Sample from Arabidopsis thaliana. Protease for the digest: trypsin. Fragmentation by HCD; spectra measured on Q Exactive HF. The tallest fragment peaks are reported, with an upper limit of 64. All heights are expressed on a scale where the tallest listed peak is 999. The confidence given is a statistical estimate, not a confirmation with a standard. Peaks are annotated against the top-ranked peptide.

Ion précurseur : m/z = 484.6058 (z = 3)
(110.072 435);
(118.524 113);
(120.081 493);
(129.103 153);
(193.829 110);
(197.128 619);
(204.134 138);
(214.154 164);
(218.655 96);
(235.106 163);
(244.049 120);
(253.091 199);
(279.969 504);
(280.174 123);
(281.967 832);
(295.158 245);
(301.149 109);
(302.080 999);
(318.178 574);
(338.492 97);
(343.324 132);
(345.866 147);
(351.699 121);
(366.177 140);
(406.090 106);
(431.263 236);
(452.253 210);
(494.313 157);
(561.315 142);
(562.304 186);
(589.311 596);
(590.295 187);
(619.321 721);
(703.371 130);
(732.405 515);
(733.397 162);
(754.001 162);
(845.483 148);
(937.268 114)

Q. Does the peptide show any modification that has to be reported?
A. No, there is none to report.

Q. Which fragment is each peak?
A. [(619.321, "y6"), (589.311, "b5-H2O"), (318.178, "y3"), (732.405, "y7"), (110.072, "Imm-H"), (295.158, "b5-H2O^2"), (431.263, "y4"), (452.253, "b4-H2O"), (253.091, "int. DH"), (590.295, "b5-NH3"), (562.304, "y5"), (214.154, "a2"), (129.103, "y1-H2O"), (845.483, "y8"), (366.177, "int. IDH"), (204.134, "y2"), (703.371, "b6-NH3"), (351.699, "b6-H2O^2"), (301.149, "y3-NH3")]

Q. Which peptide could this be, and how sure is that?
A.
* QIIDHLLGMINGK, 99%